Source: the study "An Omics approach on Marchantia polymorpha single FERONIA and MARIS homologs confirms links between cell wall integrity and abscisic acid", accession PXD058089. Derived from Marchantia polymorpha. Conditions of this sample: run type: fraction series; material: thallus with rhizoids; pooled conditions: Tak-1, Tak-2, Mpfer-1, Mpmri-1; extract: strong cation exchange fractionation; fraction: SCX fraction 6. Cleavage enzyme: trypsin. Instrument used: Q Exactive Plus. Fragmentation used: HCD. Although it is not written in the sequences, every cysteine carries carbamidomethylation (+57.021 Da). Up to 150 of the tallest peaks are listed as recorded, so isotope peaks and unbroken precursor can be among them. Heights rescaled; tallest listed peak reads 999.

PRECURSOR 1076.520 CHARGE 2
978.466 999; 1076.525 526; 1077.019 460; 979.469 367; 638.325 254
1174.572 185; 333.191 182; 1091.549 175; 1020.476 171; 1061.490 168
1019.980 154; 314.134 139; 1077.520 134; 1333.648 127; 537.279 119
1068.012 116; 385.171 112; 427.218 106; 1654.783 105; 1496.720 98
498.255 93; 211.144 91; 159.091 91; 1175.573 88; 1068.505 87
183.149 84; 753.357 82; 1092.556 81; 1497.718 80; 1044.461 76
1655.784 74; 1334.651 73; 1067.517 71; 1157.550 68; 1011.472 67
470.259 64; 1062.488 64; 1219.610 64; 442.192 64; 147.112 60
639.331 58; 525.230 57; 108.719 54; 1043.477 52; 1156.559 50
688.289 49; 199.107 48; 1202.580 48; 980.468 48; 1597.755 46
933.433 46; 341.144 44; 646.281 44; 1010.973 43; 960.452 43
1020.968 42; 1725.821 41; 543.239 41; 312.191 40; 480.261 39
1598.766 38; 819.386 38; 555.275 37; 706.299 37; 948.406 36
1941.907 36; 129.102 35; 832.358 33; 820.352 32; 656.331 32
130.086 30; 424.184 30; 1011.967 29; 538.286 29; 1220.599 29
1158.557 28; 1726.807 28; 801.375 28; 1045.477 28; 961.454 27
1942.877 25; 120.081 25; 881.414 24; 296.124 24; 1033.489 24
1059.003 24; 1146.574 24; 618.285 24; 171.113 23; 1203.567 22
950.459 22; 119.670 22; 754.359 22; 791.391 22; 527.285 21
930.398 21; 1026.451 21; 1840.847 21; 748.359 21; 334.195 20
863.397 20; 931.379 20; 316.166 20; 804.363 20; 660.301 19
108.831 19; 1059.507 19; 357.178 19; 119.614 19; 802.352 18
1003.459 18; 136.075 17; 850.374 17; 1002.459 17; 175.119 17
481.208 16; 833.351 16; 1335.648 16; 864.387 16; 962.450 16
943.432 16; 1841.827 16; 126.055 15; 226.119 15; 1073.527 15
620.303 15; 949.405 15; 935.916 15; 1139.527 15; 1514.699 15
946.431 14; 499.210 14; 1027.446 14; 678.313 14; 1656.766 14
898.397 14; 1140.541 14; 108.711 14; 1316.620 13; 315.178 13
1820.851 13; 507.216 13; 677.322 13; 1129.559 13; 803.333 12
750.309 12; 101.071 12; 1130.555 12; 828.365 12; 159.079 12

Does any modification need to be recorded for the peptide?
No modification to report.

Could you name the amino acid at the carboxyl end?
Lysine, symbol K.

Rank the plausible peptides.
IPTDAGTYNQLPQDTGFWK - very high

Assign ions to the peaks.
- y8, 978.47
- prec^2, 1076.53
- prec^2 13C, 1077.02
- y8 13C, 979.47
- y5, 638.33
- b11, 1174.57
- y2, 333.19
- y9, 1091.55
- y18^2 13C, 1020.48
- b10, 1061.49
- y18^2, 1019.98
- int PTD, 314.13
- prec^2 13C2, 1077.52
- y11, 1333.65
- y4, 537.28
- prec-17^2, 1068.01
- int PTDA, 385.17
- b4, 427.22
- y14, 1654.78
- y12, 1496.72
- b5, 498.26
- b2, 211.14
- Imm-W, 159.09
- b11 13C, 1175.57
- prec-17^2 13C, 1068.51
- a2, 183.15
- y6, 753.36
- y9 13C, 1092.56
- y12 13C, 1497.72
- b10-17, 1044.46
- y14 13C, 1655.78
- y11 13C, 1334.65
- prec-18^2, 1067.52
- b11-17, 1157.55
- y18-17^2, 1011.47
- a5, 470.26
- b10 13C, 1062.49
- y10, 1219.61
- int PQDT, 442.19
- y1, 147.11
- y5 13C, 639.33
- b10-18, 1043.48
- b11-18, 1156.56
- int PT, 199.11
- y10-17, 1202.58
- y8 13C2, 980.47
- y13, 1597.76
- b9, 933.43
- int PQD, 341.14
- int PQDTGF, 646.28
- y18-18^2, 1010.97
- y8-18, 960.45
- y15, 1725.82
- int PTDAGT, 543.24
- b3, 312.19
- y3, 480.26
- y13 13C, 1598.77
- b8, 819.39
- b6, 555.28
- y17, 1941.91
- y1-18, 129.10
- b7, 656.33
- y1-17, 130.09
- y18-17^2 13C, 1011.97
- y4 13C, 538.29
- b11-17 13C, 1158.56
- b8-18, 801.38
- y8-18 13C, 961.45
- Imm-F, 120.08
- y7, 881.41
- int PTD-18, 296.12
- a10, 1033.49
- a11, 1146.57
- int PT-28, 171.11
- y6 13C, 754.36
- a8, 791.39
- a6, 527.29
- y16, 1840.85
- y2 13C, 334.20
- y7-18, 863.40
- y2-17, 316.17
- Imm-Y, 136.08
- y11 13C2, 1335.65
- y7-17, 864.39
- y8-18 13C2, 962.45
- int PQ, 226.12
- b14, 1514.70
- int PQDTG, 499.21
- y11-17, 1316.62
- y2-18, 315.18
- int TYNQ, 507.22
- Imm-Q, 101.07

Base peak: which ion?
m/z 978.466 represents y8, namely the last 8 residues (PQDTGFWK), charge 1+.

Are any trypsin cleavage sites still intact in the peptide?
The peptide contains none.

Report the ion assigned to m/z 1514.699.
Peak m/z 1514.699 -> b14: the first 14 residues (IPTDAGTYNQLPQD), charge 1+.

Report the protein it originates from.
Beta-amylase (AXG93_4346s1230, A0A176WRX4), residues 228 to 246.